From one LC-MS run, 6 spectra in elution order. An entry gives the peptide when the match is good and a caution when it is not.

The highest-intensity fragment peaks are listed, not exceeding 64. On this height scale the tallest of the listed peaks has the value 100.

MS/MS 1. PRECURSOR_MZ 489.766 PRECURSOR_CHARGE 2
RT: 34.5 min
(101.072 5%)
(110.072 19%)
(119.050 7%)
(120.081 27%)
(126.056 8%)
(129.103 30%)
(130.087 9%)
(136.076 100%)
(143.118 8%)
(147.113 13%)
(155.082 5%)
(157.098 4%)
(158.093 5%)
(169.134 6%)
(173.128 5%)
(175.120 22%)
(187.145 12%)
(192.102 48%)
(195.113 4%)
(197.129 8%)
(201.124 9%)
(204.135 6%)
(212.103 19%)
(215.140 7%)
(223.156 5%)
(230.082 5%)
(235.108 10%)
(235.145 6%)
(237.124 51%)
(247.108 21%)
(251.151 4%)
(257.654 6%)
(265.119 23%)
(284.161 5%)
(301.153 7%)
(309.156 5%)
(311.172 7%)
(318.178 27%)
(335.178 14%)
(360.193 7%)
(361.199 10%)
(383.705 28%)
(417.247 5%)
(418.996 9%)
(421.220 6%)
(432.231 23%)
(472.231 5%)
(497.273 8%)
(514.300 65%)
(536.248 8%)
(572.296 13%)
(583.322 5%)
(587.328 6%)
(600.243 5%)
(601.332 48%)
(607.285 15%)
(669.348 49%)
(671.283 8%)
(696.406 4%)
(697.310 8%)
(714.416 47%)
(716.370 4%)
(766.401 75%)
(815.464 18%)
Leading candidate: YTLSPVNGK
Probability correct: 0.99
Annotated peaks:
(101.072 5%) n/a
(110.072 19%) n/a
(119.050 7%) n/a
(120.081 27%) n/a
(126.056 8%) n/a
(129.103 30%) y1-H2O
(130.087 9%) y1-NH3
(136.076 100%) imm Y
(143.118 8%) n/a
(147.113 13%) y1
(155.082 5%) n/a
(157.098 4%) n/a
(158.093 5%) n/a
(169.134 6%) PV-CO internal
(173.128 5%) LS-CO internal
(175.120 22%) n/a
(187.145 12%) TL-CO internal
(192.102 48%) n/a
(195.113 4%) n/a
(197.129 8%) PV internal
(201.124 9%) LS internal
(204.135 6%) y2
(212.103 19%) n/a
(215.140 7%) TL internal
(223.156 5%) n/a
(230.082 5%) n/a
(235.108 10%) n/a
(235.145 6%) n/a
(237.124 51%) a2
(247.108 21%) b2-H2O
(251.151 4%) n/a
(257.654 6%) y5^2
(265.119 23%) b2
(284.161 5%) SPV internal
(301.153 7%) y3-NH3
(309.156 5%) n/a
(311.172 7%) PVN internal
(318.178 27%) y3
(335.178 14%) n/a
(360.193 7%) b3-H2O
(361.199 10%) n/a
(383.705 28%) n/a
(417.247 5%) y4
(418.996 9%) n/a
(421.220 6%) n/a
(432.231 23%) n/a
(472.231 5%) n/a
(497.273 8%) y5-NH3
(514.300 65%) y5
(536.248 8%) n/a
(572.296 13%) n/a
(583.322 5%) y6-H2O
(587.328 6%) n/a
(600.243 5%) n/a
(601.332 48%) y6
(607.285 15%) n/a
(669.348 49%) n/a
(671.283 8%) n/a
(696.406 4%) y7-H2O
(697.310 8%) n/a
(714.416 47%) y7
(716.370 4%) n/a
(766.401 75%) n/a
(815.464 18%) y8

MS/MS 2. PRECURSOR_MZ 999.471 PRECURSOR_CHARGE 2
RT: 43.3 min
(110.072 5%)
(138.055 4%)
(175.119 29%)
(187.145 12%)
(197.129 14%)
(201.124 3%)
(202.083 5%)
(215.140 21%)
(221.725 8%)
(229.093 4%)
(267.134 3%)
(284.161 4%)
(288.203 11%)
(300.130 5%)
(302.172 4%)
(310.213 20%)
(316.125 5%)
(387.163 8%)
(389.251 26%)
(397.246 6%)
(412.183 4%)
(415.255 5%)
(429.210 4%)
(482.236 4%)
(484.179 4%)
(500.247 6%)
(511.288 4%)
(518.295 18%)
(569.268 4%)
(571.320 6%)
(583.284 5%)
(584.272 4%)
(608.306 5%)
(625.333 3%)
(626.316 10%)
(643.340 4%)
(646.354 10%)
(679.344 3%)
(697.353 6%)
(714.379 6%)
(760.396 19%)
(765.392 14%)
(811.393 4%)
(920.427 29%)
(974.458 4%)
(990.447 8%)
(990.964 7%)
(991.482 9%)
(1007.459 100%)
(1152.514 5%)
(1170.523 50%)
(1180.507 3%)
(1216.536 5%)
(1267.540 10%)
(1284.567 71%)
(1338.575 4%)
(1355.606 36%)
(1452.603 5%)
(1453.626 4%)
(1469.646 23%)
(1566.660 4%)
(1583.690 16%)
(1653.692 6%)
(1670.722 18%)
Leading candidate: LTLSNNANYSC[+57.0215]NQETIR
Probability correct: 0.99
Annotated peaks:
(110.072 5%) n/a
(138.055 4%) n/a
(175.119 29%) y1
(187.145 12%) a2
(197.129 14%) b2-H2O
(201.124 3%) LS internal
(202.083 5%) SN internal
(215.140 21%) b2
(221.725 8%) n/a
(229.093 4%) NN internal
(267.134 3%) n/a
(284.161 4%) TLS-H2O internal
(288.203 11%) y2
(300.130 5%) NNA internal
(302.172 4%) TLS internal
(310.213 20%) b3-H2O
(316.125 5%) SNN internal
(387.163 8%) SNNA internal
(389.251 26%) y3
(397.246 6%) b4-H2O
(412.183 4%) n/a
(415.255 5%) b4
(429.210 4%) LSNN internal
(482.236 4%) n/a
(484.179 4%) n/a
(500.247 6%) n/a
(511.288 4%) b5-H2O
(518.295 18%) y4
(569.268 4%) n/a
(571.320 6%) n/a
(583.284 5%) n/a
(584.272 4%) n/a
(608.306 5%) n/a
(625.333 3%) b6-H2O
(626.316 10%) b6-NH3
(643.340 4%) b6
(646.354 10%) y5
(679.344 3%) n/a
(697.353 6%) b7-NH3
(714.379 6%) b7
(760.396 19%) y6
(765.392 14%) n/a
(811.393 4%) b8-NH3
(920.427 29%) y7
(974.458 4%) b9-NH3
(990.447 8%) n/a
(990.964 7%) precursor-NH3^2
(991.482 9%) b9
(1007.459 100%) y8
(1152.514 5%) y9-H2O
(1170.523 50%) y9
(1180.507 3%) n/a
(1216.536 5%) n/a
(1267.540 10%) y10-NH3
(1284.567 71%) y10
(1338.575 4%) y11-NH3
(1355.606 36%) y11
(1452.603 5%) n/a
(1453.626 4%) n/a
(1469.646 23%) y12
(1566.660 4%) y13-NH3
(1583.690 16%) y13
(1653.692 6%) y14-NH3
(1670.722 18%) y14

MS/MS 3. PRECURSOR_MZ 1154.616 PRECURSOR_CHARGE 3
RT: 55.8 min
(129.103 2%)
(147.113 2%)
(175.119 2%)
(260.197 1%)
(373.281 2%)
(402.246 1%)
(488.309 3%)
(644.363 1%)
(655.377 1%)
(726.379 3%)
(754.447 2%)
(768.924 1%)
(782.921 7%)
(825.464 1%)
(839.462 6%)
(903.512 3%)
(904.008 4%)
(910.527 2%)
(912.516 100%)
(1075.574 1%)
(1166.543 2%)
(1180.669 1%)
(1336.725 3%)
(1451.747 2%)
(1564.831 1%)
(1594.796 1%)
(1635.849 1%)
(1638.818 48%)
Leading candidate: TSDNPVVQLSAVQAARKLLSSDRNPPIDDLIK with an M+1 precursor
Probability correct: 0.15
Other candidates: TSDN[+0.9840]PVVQLSAVQAARKLLSSDRNPPIDDLIK 0.15; TSDNPVVQ[+0.9840]LSAVQAARKLLSSDRNPPIDDLIK 0.15; TSDNPVVQLSAVQ[+0.9840]AARKLLSSDRNPPIDDLIK 0.15; other 0.40
Annotated peaks (best match):
(129.103 2%) y1-H2O
(147.113 2%) y1
(175.119 2%) n/a
(260.197 1%) y2
(373.281 2%) y3
(402.246 1%) n/a
(488.309 3%) y4
(644.363 1%) n/a
(655.377 1%) n/a
(726.379 3%) y13-H2O^2
(754.447 2%) n/a
(768.924 1%) n/a
(782.921 7%) y14-H2O^2
(825.464 1%) n/a
(839.462 6%) y15-H2O^2
(903.512 3%) y16-H2O^2
(904.008 4%) y16-NH3^2
(910.527 2%) y8
(912.516 100%) y16^2
(1075.574 1%) n/a
(1166.543 2%) n/a
(1180.669 1%) y10
(1336.725 3%) n/a
(1451.747 2%) y13-H2O
(1564.831 1%) y14-H2O
(1594.796 1%) n/a
(1635.849 1%) n/a
(1638.818 48%) n/a

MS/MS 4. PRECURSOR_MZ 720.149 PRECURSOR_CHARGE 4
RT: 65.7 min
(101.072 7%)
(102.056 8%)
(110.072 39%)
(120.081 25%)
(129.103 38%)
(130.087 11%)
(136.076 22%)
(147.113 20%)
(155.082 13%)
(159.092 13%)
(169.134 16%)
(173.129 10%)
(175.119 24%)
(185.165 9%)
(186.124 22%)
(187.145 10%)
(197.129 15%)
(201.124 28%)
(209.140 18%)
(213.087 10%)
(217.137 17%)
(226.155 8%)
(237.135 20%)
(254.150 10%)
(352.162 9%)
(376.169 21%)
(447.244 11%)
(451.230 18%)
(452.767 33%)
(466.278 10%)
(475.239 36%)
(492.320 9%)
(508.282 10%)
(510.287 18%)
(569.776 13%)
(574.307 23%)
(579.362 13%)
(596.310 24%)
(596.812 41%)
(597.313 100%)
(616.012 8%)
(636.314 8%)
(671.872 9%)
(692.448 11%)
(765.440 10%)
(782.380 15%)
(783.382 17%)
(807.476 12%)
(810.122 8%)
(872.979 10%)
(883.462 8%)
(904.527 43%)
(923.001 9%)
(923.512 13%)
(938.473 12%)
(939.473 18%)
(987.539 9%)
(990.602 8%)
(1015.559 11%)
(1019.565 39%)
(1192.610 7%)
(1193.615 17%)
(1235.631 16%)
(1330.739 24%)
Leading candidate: HVDVPKDLTKPVVTISDEPDILYKR
Probability correct: 0.99
Annotated peaks:
(101.072 7%) n/a
(102.056 8%) imm E
(110.072 39%) imm H
(120.081 25%) n/a
(129.103 38%) n/a
(130.087 11%) n/a
(136.076 22%) imm Y
(147.113 20%) n/a
(155.082 13%) n/a
(159.092 13%) n/a
(169.134 16%) n/a
(173.129 10%) n/a
(175.119 24%) y1
(185.165 9%) n/a
(186.124 22%) n/a
(187.145 10%) n/a
(197.129 15%) n/a
(201.124 28%) n/a
(209.140 18%) a2
(213.087 10%) n/a
(217.137 17%) n/a
(226.155 8%) n/a
(237.135 20%) b2
(254.150 10%) n/a
(352.162 9%) b3
(376.169 21%) n/a
(447.244 11%) n/a
(451.230 18%) b4
(452.767 33%) y7^2
(466.278 10%) y3
(475.239 36%) n/a
(492.320 9%) n/a
(508.282 10%) y8-H2O^2
(510.287 18%) n/a
(569.776 13%) n/a
(574.307 23%) n/a
(579.362 13%) y4
(596.310 24%) n/a
(596.812 41%) n/a
(597.313 100%) n/a
(616.012 8%) n/a
(636.314 8%) n/a
(671.872 9%) n/a
(692.448 11%) y5
(765.440 10%) b14^2
(782.380 15%) n/a
(783.382 17%) n/a
(807.476 12%) y6
(810.122 8%) n/a
(872.979 10%) y15^2
(883.462 8%) n/a
(904.527 43%) y7
(923.001 9%) n/a
(923.512 13%) n/a
(938.473 12%) n/a
(939.473 18%) n/a
(987.539 9%) b18^2
(990.602 8%) n/a
(1015.559 11%) y8-H2O
(1019.565 39%) n/a
(1192.610 7%) n/a
(1193.615 17%) n/a
(1235.631 16%) y10
(1330.739 24%) n/a

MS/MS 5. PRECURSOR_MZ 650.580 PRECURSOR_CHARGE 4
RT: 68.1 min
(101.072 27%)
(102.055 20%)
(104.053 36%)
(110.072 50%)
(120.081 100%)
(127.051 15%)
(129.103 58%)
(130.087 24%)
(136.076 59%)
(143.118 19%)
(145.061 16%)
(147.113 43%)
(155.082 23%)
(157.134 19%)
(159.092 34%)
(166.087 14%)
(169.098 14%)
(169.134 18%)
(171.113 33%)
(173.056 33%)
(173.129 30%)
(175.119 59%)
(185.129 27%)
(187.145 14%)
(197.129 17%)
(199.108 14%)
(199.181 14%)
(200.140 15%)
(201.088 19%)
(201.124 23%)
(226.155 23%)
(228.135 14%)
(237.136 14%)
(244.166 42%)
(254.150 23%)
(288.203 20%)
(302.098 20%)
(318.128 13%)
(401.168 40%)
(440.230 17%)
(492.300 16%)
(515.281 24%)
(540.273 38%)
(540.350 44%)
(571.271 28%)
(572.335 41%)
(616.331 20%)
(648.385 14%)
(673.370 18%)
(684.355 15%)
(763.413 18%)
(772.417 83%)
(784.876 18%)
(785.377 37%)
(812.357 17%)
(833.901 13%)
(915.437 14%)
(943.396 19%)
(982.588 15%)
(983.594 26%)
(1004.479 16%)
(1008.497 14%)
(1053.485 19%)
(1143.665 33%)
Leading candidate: GDEAPGVWMIPTSDPAANLHPAKPK
Probability correct: 0.90
Annotated peaks:
(101.072 27%) n/a
(102.055 20%) imm E
(104.053 36%) imm M
(110.072 50%) imm H
(120.081 100%) n/a
(127.051 15%) n/a
(129.103 58%) y1-H2O
(130.087 24%) y1-NH3
(136.076 59%) n/a
(143.118 19%) n/a
(145.061 16%) a2
(147.113 43%) y1
(155.082 23%) n/a
(157.134 19%) n/a
(159.092 34%) imm W
(166.087 14%) n/a
(169.098 14%) n/a
(169.134 18%) n/a
(171.113 33%) n/a
(173.056 33%) b2
(173.129 30%) n/a
(175.119 59%) n/a
(185.129 27%) n/a
(187.145 14%) n/a
(197.129 17%) n/a
(199.108 14%) n/a
(199.181 14%) n/a
(200.140 15%) n/a
(201.088 19%) n/a
(201.124 23%) n/a
(226.155 23%) y2-H2O
(228.135 14%) n/a
(237.136 14%) n/a
(244.166 42%) y2
(254.150 23%) PGV internal
(288.203 20%) n/a
(302.098 20%) b3
(318.128 13%) n/a
(401.168 40%) PTSD internal
(440.230 17%) PGVW internal
(492.300 16%) n/a
(515.281 24%) y15^3
(540.273 38%) n/a
(540.350 44%) y5
(571.271 28%) PGVWM internal
(572.335 41%) y11^2
(616.331 20%) n/a
(648.385 14%) n/a
(673.370 18%) y13^2
(684.355 15%) PGVWMI internal
(763.413 18%) y15-H2O^2
(772.417 83%) y15^2
(784.876 18%) n/a
(785.377 37%) n/a
(812.357 17%) b8
(833.901 13%) n/a
(915.437 14%) n/a
(943.396 19%) b9
(982.588 15%) n/a
(983.594 26%) n/a
(1004.479 16%) n/a
(1008.497 14%) n/a
(1053.485 19%) n/a
(1143.665 33%) y11

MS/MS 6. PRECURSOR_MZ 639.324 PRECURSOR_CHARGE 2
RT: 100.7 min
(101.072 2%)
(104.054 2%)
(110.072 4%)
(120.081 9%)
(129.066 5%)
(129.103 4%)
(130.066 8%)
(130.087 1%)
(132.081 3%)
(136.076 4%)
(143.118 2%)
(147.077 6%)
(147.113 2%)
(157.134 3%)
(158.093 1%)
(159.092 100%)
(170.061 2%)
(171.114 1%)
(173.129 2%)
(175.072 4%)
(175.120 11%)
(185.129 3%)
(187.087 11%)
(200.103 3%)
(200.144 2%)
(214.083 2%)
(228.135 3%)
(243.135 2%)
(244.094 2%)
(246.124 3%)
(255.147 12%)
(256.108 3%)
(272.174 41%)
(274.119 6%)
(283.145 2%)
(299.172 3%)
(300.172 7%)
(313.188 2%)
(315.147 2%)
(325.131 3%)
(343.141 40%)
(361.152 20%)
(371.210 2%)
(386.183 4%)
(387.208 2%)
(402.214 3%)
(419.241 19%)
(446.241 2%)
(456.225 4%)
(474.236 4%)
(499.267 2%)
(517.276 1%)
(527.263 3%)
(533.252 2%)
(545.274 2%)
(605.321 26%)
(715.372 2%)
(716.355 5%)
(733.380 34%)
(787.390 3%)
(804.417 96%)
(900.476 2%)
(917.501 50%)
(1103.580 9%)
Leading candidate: SSWLAQWFPR
Probability correct: 0.99
Annotated peaks:
(101.072 2%) imm Q
(104.054 2%) n/a
(110.072 4%) n/a
(120.081 9%) imm F
(129.066 5%) n/a
(129.103 4%) n/a
(130.066 8%) n/a
(130.087 1%) n/a
(132.081 3%) n/a
(136.076 4%) n/a
(143.118 2%) n/a
(147.077 6%) a2
(147.113 2%) n/a
(157.134 3%) LA-CO internal
(158.093 1%) y1-NH3
(159.092 100%) imm W
(170.061 2%) n/a
(171.114 1%) n/a
(173.129 2%) n/a
(175.072 4%) b2
(175.120 11%) y1
(185.129 3%) LA internal
(187.087 11%) n/a
(200.103 3%) AQ internal
(200.144 2%) n/a
(214.083 2%) n/a
(228.135 3%) n/a
(243.135 2%) n/a
(244.094 2%) n/a
(246.124 3%) SW-CO internal
(255.147 12%) y2-NH3
(256.108 3%) SW-H2O internal
(272.174 41%) y2
(274.119 6%) SW internal
(283.145 2%) n/a
(299.172 3%) n/a
(300.172 7%) WL internal
(313.188 2%) LAQ internal
(315.147 2%) QW internal
(325.131 3%) n/a
(343.141 40%) b3-H2O
(361.152 20%) b3
(371.210 2%) WLA internal
(386.183 4%) AQW internal
(387.208 2%) n/a
(402.214 3%) y3-NH3
(419.241 19%) y3
(446.241 2%) a4
(456.225 4%) b4-H2O
(474.236 4%) b4
(499.267 2%) WLAQ internal
(517.276 1%) a5
(527.263 3%) b5-H2O
(533.252 2%) AQWF internal
(545.274 2%) b5
(605.321 26%) y4
(715.372 2%) n/a
(716.355 5%) y5-NH3
(733.380 34%) y5
(787.390 3%) y6-NH3
(804.417 96%) y6
(900.476 2%) y7-NH3
(917.501 50%) y7
(1103.580 9%) y8

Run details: The sample under study is from Homo sapiens. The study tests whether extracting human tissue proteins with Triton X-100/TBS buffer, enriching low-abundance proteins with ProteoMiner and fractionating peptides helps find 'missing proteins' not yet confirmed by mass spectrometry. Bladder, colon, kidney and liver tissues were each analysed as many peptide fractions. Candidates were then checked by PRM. Conditions of this sample: material: bladder tissue; method: LC-MS/MS, Q Exactive HF. Peptides were fragmented with HCD.